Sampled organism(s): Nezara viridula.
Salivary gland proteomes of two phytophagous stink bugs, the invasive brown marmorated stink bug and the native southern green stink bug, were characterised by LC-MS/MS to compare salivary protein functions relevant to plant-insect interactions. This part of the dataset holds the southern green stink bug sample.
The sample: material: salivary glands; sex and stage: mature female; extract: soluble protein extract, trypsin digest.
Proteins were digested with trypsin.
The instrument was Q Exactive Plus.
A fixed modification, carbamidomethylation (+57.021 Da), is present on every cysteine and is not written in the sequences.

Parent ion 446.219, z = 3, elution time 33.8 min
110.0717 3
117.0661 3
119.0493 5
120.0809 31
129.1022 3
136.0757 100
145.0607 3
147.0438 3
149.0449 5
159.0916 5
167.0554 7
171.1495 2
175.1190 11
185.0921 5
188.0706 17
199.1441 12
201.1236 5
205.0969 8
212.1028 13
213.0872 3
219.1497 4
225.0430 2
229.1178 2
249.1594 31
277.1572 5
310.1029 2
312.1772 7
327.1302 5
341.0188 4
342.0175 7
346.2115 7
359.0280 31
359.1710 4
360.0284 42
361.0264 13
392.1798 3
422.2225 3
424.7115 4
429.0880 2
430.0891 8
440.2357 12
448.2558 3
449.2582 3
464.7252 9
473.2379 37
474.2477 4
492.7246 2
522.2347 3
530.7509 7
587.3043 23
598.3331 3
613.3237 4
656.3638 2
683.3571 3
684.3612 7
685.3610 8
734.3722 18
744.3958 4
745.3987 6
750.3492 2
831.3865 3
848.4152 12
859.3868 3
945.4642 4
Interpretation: YLDPNFFQHR, 99%
Molecular formula: C63H85N17O16
Monoisotopic mass: 1335.6360 Da
Share of listed intensity explained: 59%
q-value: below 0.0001
Protein match: Transmembrane 9 superfamily member (NEZAVI_LOCUS15442, A0A9P0HUC3)
Residues: 205-214
Precursor neutral mass: 1335.635 Da
Order not fixed by the main ion series: Y1-L2
Ion assignments:
110.0717 imm. H
120.0809 imm. F
136.0757 imm. Y
175.1190 y1
185.0921 internal-DP-CO
201.1236 internal-LD-CO
212.1028 internal-PN
213.0872 internal-DP
229.1178 internal-LD
249.1594 a2
277.1572 b2
312.1772 y2
327.1302 internal-DPN
359.1710 internal-PNF
392.1798 b3
422.2225 y3-H2O
424.7115 y6++
440.2357 y3
464.7252 y7-NH3++
473.2379 y7++
522.2347 y8-NH3++
530.7509 y8++
587.3043 y4
734.3722 y5
750.3492 b6
831.3865 y6-NH3
848.4152 y6
945.4642 y7